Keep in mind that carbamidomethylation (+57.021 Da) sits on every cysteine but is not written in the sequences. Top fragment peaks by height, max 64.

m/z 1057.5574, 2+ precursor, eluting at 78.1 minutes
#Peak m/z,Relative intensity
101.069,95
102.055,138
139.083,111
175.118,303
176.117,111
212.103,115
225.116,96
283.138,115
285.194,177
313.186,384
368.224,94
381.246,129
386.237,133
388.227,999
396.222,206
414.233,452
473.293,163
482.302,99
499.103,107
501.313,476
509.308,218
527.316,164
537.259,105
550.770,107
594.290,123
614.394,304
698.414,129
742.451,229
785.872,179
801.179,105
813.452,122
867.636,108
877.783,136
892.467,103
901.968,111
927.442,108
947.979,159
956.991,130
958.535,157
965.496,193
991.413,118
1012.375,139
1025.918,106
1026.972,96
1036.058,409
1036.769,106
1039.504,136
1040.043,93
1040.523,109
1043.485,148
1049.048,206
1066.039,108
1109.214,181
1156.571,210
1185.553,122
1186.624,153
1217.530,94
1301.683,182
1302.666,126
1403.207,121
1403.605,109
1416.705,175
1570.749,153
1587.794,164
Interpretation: AIQTLK(+43.01)DDDIDTQLINVR, strong
Mods: carbamylation on K6; Elemental formula: C89H152N26O33; Calculated monoisotopic mass: 2113.1015 Da; Precursor error: -0.6 ppm; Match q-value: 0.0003; Protein: Adhesin (znuA, I3R775); Protein positions: 120-137; Species: Haloferax mediterranei; Precursor neutral mass: 2113.100 Da
Peaks accounted for: 175.118: y1 | 285.194: a3 | 313.186: b3 | 386.237: a4 | 388.227: y3 | 396.222: b4-H2O | 414.233: b4 | 501.313: y4 | 509.308: b5-H2O | 527.316: b5 | 614.394: y5 | 698.414: b6 | 742.451: y6 | 813.452: b7 | 892.467: y15-H2O++ | 956.991: y16-NH3++ | 958.535: y8 | 965.496: y16++ | 1043.485: b9 | 1049.048: precursor-NH3++ | 1156.571: b10 | 1186.624: y10 | 1301.683: y11 | 1416.705: y12 | 1570.749: y13-NH3 | 1587.794: y13

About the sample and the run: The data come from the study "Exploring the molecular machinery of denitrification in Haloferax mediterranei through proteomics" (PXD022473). The sample derives from Haloferax mediterranei ATCC 33500. Experimental condition: strain: R-4 (ATCC 33500); material: membrane fraction (detergent micelles); genotype: wild type; treatment: anaerobic with 50 mM nitrate (denitrifying); time: 6 days anaerobic incubation; medium: 20% salt water with 0.5% yeast extract; extract: Triton X-100 solubilised membrane proteins; method: reversed-phase peptide LC, positive ESI QTOF, Auto MS/MS. Cleaved with trypsin. Precursor fragmentation: CID.